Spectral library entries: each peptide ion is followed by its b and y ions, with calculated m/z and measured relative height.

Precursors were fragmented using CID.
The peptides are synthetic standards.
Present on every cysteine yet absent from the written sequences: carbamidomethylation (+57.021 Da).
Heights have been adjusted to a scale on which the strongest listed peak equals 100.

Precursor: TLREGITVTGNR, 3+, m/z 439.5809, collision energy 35
175.119 [4] <y1>
186.124 [1] <b3++>
215.139 [3] <b2>
224.119 [12] <y4++>
250.645 [1] <b4++>
273.653 [21] <y5++>
279.156 [1] <b5++>
289.162 [5] <y2>
324.177 [33] <y6++>
335.698 [9] <b6++>
346.183 [73] <y3>
371.240 [11] <b3>
386.222 [30] <b7++>
409.230 [2] <y8++>
447.231 [100] <y4>
473.751 [2] <y9++>
486.280 [75] <b9++>
500.283 [2] <b4>
514.790 [3] <b10++>
546.299 [30] <y5>
551.802 [16] <y10++>
557.304 [3] <b5>
571.812 [3] <b11++>
608.344 [2] <y11++>
647.347 [11] <y6>
670.388 [30] <b6>
771.436 [19] <b7>
870.504 [7] <b8>

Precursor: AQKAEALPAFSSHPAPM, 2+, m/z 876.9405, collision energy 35
247.111 [1] <y2>
318.148 [1] <y3>
328.198 [1] <b3>
399.235 [4] <b4>
405.229 [1] <b8++>
415.201 [4] <y4>
437.200 [1] <y8++>
514.282 [4] <b10++>
521.245 [1] <y10++>
528.278 [5] <b5>
552.260 [1] <y5>
599.315 [7] <b6>
601.314 [1] <b12++>
613.305 [1] <y12++>
639.292 [2] <y6>
669.844 [4] <b13++>
712.399 [47] <b7>
713.345 [13] <y14++>
718.370 [3] <b14++>
726.324 [9] <y7>
753.889 [41] <b15++>
777.393 [20] <y15++>
802.415 [4] <b16++>
809.452 [3] <b8>
841.422 [3] <y16++>
873.392 [1] <y8>
880.489 [1] <b9>
944.429 [2] <y9>
1027.557 [7] <b10>
1041.482 [100] <y10>
1114.589 [2] <b11>
1154.566 [15] <y11>
1201.621 [3] <b12>
1225.603 [11] <y12>
1338.680 [13] <b13>
1354.646 [9] <y13>
1425.683 [11] <y14>
1435.733 [1] <b14>
1506.770 [5] <b15>
1553.778 [1] <y15>

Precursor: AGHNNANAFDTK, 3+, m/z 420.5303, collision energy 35
129.066 [3] <b2>
133.566 [1] <b3++>
147.113 [2] <y1>
182.097 [1] <y3++>
248.160 [58] <y2>
255.632 [3] <y4++>
266.125 [13] <b3>
283.128 [16] <b6++>
291.150 [5] <y5++>
340.149 [19] <b7++>
348.172 [14] <y6++>
363.187 [29] <y3>
375.668 [21] <b8++>
380.168 [2] <b4>
383.690 [4] <y7++>
440.712 [8] <y8++>
449.202 [4] <b9++>
494.211 [9] <b5>
506.715 [100] <b10++>
510.256 [48] <y4>
557.239 [2] <b11++>
565.248 [15] <b6>
566.263 [6] <y10++>
581.293 [42] <y5>
594.773 [1] <y11++>
679.291 [8] <b7>
695.336 [43] <y6>
750.328 [4] <b8>
766.373 [1] <y7>
880.416 [1] <y8>

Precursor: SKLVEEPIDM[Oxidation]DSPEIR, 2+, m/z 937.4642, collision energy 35
288.203 [4] <y2>
329.218 [3] <b3>
417.246 [1] <y3>
428.287 [8] <b4>
489.713 [1] <y8++>
506.271 [1] <b9++>
514.298 [9] <y4>
546.255 [1] <y9++>
557.329 [9] <b5>
594.782 [3] <y10++>
601.330 [38] <y5>
637.303 [1] <b11++>
659.303 [1] <y11++>
680.819 [1] <b12++>
686.372 [29] <b6>
716.357 [6] <y6>
723.824 [2] <y12++>
729.345 [2] <b13++>
773.359 [3] <y13++>
783.425 [2] <b7>
793.866 [1] <b14++>
829.901 [5] <y14++>
850.408 [2] <b15++>
863.393 [29] <y7>
896.509 [23] <b8>
978.420 [14] <y8>
1011.536 [29] <b9>
1091.504 [4] <y9>
1158.571 [5] <b10>
1188.557 [100] <y10>
1273.598 [35] <b11>
1317.599 [37] <y11>
1360.630 [9] <b12>
1446.642 [31] <y12>
1457.683 [1] <b13>
1545.710 [15] <y13>
1586.725 [7] <b14>
1658.794 [7] <y14>
1699.809 [7] <b15>